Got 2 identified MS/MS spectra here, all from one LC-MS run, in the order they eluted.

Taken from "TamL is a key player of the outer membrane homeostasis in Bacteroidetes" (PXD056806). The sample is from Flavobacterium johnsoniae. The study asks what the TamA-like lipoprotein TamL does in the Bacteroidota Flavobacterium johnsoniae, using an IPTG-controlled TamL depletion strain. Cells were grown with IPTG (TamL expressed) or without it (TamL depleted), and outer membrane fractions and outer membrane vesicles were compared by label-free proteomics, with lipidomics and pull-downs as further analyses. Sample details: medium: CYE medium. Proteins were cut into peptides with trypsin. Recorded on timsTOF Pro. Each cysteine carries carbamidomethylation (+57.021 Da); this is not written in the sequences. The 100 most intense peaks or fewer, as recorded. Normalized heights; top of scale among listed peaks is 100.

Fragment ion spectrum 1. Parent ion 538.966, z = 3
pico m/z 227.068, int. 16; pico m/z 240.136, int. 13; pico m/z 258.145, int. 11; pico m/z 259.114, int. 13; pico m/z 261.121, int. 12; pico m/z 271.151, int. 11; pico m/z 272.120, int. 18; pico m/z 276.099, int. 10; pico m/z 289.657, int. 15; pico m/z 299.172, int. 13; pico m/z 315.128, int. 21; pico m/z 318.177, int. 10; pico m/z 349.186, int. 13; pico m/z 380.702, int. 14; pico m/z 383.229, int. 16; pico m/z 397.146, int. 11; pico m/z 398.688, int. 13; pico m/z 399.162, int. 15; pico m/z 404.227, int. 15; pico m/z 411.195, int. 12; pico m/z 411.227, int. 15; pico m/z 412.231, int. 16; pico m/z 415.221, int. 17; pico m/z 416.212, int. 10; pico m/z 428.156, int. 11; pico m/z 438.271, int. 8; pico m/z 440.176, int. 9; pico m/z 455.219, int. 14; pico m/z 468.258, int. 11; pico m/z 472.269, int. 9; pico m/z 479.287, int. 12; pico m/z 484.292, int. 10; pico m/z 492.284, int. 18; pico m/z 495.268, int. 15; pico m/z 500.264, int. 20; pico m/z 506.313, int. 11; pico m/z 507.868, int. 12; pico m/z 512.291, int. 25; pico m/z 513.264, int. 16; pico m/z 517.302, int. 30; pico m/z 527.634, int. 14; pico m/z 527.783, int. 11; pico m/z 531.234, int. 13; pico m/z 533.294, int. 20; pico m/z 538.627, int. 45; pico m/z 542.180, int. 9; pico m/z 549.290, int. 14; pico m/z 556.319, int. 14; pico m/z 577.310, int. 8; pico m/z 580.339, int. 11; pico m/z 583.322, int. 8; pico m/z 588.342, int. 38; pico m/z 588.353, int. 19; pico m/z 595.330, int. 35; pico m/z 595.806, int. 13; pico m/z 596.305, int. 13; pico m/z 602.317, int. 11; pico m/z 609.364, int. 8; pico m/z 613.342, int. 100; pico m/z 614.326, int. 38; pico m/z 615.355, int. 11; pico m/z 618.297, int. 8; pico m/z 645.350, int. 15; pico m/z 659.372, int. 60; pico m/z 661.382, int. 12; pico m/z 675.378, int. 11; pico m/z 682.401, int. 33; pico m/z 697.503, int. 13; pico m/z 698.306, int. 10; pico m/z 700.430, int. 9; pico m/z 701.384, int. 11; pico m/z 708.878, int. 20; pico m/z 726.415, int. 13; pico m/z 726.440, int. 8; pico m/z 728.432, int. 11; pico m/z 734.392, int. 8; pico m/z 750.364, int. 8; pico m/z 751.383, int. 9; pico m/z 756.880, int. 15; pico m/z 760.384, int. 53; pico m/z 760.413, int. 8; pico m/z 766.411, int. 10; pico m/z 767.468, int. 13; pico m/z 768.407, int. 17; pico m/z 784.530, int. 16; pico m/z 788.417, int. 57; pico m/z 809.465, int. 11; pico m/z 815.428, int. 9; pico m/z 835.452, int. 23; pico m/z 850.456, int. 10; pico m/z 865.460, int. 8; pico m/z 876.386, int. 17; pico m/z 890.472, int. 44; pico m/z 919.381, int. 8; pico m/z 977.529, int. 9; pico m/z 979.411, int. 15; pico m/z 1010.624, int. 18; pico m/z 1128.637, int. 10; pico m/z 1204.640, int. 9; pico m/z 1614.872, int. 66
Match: RNAGLTITEAALEGAK
Confidence: high, 99%
Neutral mass: 1613.876 Da
Matched peaks:
- y5, 517.30
- y6, 588.34
- y7, 659.37
- y8, 788.42
- b2, 271.15
- b5, 512.29
- b6, 613.34
- b7, 726.42
- y3-NH3, 258.15
- y5-NH3, 500.26
- b5-NH3, 495.27
- b6-H2O, 595.33
- b6-NH3, 596.31
- b8-H2O, 809.47
- p-NH3+++, 533.29
- p, 1614.87
- internal ITEA, 415.22

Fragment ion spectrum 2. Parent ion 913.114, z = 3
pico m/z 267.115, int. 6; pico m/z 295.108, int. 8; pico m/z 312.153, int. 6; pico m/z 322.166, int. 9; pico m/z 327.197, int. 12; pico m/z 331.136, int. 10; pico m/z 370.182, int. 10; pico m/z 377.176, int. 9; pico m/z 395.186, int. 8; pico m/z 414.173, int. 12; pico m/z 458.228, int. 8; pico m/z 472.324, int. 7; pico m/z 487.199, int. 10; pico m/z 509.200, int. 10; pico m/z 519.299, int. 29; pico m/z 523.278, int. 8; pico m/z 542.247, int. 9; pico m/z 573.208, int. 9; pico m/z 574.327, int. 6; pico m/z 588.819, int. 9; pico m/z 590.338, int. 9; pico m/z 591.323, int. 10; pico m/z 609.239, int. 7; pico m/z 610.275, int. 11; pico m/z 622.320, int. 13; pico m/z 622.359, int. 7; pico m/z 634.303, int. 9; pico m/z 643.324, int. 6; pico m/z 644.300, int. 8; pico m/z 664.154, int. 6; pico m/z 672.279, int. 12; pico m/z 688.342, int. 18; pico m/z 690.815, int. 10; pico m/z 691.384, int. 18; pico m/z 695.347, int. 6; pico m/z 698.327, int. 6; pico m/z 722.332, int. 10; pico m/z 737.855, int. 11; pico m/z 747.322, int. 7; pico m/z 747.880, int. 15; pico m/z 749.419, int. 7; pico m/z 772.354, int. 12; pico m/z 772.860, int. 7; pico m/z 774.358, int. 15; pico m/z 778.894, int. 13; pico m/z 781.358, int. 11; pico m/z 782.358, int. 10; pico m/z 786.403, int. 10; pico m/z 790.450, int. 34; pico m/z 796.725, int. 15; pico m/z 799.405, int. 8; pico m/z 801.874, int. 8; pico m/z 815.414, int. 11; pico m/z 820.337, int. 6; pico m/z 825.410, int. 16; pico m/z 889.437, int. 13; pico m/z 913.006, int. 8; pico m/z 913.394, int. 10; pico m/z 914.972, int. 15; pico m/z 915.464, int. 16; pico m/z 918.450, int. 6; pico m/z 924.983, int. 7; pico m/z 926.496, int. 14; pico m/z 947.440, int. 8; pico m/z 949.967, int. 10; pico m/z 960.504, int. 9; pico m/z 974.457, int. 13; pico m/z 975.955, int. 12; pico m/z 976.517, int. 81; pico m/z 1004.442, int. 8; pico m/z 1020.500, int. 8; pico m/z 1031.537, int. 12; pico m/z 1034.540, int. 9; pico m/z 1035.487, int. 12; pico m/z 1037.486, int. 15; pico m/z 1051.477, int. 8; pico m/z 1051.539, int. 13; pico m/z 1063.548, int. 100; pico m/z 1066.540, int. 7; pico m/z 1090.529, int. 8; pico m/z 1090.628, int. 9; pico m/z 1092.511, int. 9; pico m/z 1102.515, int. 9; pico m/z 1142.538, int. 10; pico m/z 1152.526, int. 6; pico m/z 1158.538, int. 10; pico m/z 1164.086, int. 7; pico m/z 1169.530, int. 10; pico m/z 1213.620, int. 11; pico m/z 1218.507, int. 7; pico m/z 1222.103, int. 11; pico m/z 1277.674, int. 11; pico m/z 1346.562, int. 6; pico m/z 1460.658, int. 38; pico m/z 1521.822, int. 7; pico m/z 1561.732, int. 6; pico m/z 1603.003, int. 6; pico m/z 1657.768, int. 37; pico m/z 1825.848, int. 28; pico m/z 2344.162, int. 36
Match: MYVDYFRNEIETISGEVTAMQIK
Confidence: high, 99%
Neutral mass: 2736.320 Da
Matched peaks:
- y4, 519.30
- y5, 590.34
- y6, 691.38
- y7, 790.45
- y9, 976.52
- y10, 1063.55
- y11++, 588.82
- y12, 1277.67
- y20, 2344.16
- y21++, 1222.10
- b2, 295.11
- b4, 509.20
- b5, 672.28
- b9, 1218.51
- b11, 1460.66
- b12, 1561.73
- b12++, 781.36
- b16++, 974.46
- y10-H2O++, 523.28
- y13-NH3++, 695.35
- y20-NH3++, 1164.09
- y21-NH3++, 1213.62
- b11-NH3++, 722.33
- b12-H2O++, 772.35
- b13-NH3, 1657.77
- a2, 267.12
- b12-H2O++ isotope, 772.86